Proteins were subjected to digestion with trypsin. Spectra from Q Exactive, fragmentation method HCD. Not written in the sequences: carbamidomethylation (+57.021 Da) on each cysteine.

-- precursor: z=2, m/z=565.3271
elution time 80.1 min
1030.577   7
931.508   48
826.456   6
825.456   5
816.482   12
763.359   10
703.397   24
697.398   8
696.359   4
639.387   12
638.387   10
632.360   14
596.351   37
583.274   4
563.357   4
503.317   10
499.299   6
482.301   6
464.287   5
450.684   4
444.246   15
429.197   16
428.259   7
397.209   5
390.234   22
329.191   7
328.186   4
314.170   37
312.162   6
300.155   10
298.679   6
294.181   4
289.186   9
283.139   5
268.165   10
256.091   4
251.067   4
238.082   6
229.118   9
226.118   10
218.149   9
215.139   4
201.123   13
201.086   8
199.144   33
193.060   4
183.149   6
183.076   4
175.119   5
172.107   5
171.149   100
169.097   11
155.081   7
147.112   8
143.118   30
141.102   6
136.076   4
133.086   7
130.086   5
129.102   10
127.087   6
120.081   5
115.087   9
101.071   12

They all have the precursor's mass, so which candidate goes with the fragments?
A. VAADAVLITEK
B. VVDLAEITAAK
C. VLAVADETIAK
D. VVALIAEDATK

The answer is B, VVDLAEITAAK. The counts of b and y ions that match are 2 for A, 12 for B, 3 for C and 4 for D.

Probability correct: 0.99
Peak assignments: 129.10 is y1-H2O; 130.09 is y1-NH3; 147.11 is y1; 171.15 is a2; 183.08 is AE-H2O internal; 199.14 is b2; 201.09 is AE internal; 201.12 is y2-NH3; 215.14 is IT internal; 218.15 is y2; 229.12 is DL internal; 289.19 is y3; 300.16 is DLA internal; 314.17 is b3; 328.19 is VDL internal; 390.23 is y4; 429.20 is DLAE internal; 503.32 is y5; 632.36 is y6; 703.40 is y7; 816.48 is y8; 931.51 is y9; 1030.58 is y10